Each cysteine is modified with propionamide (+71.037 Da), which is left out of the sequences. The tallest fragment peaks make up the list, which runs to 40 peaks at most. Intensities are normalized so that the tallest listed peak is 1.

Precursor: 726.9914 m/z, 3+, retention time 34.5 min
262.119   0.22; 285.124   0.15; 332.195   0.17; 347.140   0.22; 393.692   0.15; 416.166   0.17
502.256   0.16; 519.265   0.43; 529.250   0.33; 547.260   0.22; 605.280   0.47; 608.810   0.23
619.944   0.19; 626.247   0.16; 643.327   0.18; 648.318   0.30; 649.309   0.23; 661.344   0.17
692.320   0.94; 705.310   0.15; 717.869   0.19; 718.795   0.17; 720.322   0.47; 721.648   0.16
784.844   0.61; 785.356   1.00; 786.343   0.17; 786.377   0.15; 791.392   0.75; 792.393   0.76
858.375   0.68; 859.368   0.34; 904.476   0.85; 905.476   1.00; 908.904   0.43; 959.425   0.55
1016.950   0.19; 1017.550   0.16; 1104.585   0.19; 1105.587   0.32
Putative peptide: FNTTFETEEASHHEACVR
Conf.: probable
Modifications: only the fixed ones; Formula: C92H135N27O33S; Calculated mass: 2177.9436 Da; Precursor error: +4.0 ppm; Bond coverage: 8 of 17; Protein: Septin-8 (SEPTIN8, Q92599); Protein positions: 65-82; Taxon: Homo sapiens; Measured neutral mass: 2177.952 Da; Termini: one end was not made by the enzyme; Stretches of unproven order: F1-N2, T7-E8, E9-H13, A15-R18
Peak assignments:
m/z 262.119: b2
m/z 519.265: y4
m/z 605.280: y10++
m/z 648.318: y5
m/z 720.322: y12++
m/z 784.844: y13++
m/z 858.375: y14++
m/z 908.904: y15++
m/z 959.425: y16++

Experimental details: The biological source of the sample is Homo sapiens. Sample conditions: material: cerebral cortex; clinical group: chronic traumatic encephalopathy; extract: sarkosyl-insoluble fraction. The proteins underwent trypsin digestion. Source instrument: timsTOF Pro.